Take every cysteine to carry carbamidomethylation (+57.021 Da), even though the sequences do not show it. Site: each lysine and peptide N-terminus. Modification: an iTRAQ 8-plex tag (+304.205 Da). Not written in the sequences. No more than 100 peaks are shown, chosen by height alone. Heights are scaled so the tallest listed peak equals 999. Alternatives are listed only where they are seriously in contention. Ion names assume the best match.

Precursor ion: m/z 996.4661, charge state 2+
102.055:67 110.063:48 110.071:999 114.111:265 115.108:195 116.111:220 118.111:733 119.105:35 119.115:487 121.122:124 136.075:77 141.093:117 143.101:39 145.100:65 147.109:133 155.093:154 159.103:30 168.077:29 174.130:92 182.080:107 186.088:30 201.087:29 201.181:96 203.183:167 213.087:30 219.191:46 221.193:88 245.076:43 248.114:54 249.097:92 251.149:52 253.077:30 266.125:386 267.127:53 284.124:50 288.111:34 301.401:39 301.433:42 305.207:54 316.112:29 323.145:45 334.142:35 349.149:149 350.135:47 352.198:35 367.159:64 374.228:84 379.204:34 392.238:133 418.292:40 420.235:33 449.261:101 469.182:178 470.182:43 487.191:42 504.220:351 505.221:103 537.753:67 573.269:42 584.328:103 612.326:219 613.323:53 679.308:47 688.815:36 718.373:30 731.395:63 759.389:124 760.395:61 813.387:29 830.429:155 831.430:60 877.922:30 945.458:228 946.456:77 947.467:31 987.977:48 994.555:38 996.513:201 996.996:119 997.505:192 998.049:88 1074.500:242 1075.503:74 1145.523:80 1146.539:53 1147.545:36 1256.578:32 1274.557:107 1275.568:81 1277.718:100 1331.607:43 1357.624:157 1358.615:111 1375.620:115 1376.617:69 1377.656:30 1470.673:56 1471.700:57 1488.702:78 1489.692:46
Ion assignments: immonium E = 102.06, immonium H = 110.07, reporter = 114.11, reporter = 115.11, reporter = 116.11, reporter = 118.11, reporter = 119.11, reporter = 119.12, reporter = 121.12, immonium Y = 136.08, y1 = 182.08, int QG = 186.09, int EA = 201.09, int DE = 245.08, int IH = 251.15, int HQ = 266.13, int HQ M+1 = 267.13, int ADE = 316.11, int HQG = 323.15, y3-H2O = 349.15, y3-NH3 = 350.14, int TIH = 352.20, y3 = 367.16, int IHQ = 379.20, b1 = 392.24, b2 = 449.26, y4-NH3 = 487.19, y4 = 504.22, y4 M+1 = 505.22, a3 = 584.33, b3 = 612.33, a4 = 731.40, b4 = 759.39, b4 M+1 = 760.40, b12²⁺ = 813.39, b5 = 830.43, b5 M+1 = 831.43, b6 = 945.46, b6 M+1 = 946.46, b6 M+2 = 947.47, b7 = 1074.50, b7 M+1 = 1075.50, b8 = 1145.52, b9-H2O = 1256.58, b9 = 1274.56, b9 M+1 = 1275.57, b10-H2O = 1357.62, b10 = 1375.62, b10 M+1 = 1376.62, b11-H2O = 1470.67, b11 = 1488.70
Ranked matches:
1. SGYFADEAETIHQGY 99%
Mods: only the fixed ones
Formula: C82[13C]7H126N21[15N]O30
Mass error: -2.0 ppm
Bond coverage: 13 of 14
Residues the ladder does not order: Q13-G14

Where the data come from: The sample was taken from Penaeus vannamei. Conditions of this sample: material: hepatopancreas; treatment: white spot syndrome virus infection; time: 12 h post infection. Digestion was done with trypsin. Data were collected on Q Exactive HF.